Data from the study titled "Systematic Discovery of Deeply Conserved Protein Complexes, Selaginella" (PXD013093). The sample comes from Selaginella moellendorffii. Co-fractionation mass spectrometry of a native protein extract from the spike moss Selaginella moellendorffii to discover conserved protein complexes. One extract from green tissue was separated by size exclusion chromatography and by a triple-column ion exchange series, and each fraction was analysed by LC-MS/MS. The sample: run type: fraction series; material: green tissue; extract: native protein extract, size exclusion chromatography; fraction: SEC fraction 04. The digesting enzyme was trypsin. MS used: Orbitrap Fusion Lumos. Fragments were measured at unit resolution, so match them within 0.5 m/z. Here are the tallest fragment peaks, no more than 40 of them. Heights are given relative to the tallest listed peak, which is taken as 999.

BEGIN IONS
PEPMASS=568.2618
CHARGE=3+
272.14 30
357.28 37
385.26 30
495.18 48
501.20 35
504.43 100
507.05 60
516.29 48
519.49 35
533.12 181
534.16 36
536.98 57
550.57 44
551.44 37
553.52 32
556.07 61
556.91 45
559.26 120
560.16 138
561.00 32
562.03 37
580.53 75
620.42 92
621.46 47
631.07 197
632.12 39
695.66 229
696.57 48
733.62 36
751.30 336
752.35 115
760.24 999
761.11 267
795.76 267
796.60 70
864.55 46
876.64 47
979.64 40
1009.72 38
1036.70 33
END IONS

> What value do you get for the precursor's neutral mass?
A neutral mass of 1701.764 Da follows from (m/z − 1.00728) × 3.

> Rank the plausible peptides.
LAEETSAMHEATAGER
Confidence: 0.99

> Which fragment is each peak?
y5+ 533.12, y5+ isotope 534.16, y10++ 536.98, y11++ 580.53, y12++ 631.07, y13++ 695.66, y14-H2O++ or y14-NH3++ 751.30, y14++ 760.24, y15++ 795.76